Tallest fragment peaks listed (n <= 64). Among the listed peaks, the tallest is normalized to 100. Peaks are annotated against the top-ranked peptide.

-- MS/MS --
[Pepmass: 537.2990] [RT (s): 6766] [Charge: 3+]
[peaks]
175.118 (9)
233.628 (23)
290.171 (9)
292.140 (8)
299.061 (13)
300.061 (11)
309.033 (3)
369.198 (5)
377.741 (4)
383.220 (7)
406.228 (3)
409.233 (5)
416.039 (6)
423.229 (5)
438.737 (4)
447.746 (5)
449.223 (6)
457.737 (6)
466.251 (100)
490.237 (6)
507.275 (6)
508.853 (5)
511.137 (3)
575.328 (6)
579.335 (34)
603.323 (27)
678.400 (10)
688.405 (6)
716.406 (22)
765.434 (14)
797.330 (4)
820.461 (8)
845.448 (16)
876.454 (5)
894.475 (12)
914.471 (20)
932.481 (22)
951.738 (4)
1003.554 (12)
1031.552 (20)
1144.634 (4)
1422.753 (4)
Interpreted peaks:
175.12	y1
233.63	y3++
290.17	y4++
292.14	int. PH[+57.0215]
369.20	y2
383.22	y6++
423.23	b7++
438.74	y7-H2O++
447.75	y7++
449.22	y3-NH3
457.74	b8-H2O++
466.25	y3
490.24	b4
507.28	b9-H2O++
575.33	a5
579.34	y4
603.32	b5
678.40	y5
716.41	b6
765.43	y6
845.45	b7
894.48	y7
914.47	b8-H2O
932.48	b8
1003.55	a9
1031.55	b9
1144.63	b10
Proposed peptide: DRFAILESVLPH[+57.0215]R
Posterior probability: 90%
Other contenders: n/a
Calculated monoisotopic mass: 1608.8736 Da; Precursor error: +1.0 ppm; Bonds covered: 9 of 12; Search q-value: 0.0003

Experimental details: organism=Arabidopsis thaliana. Digest: trypsin.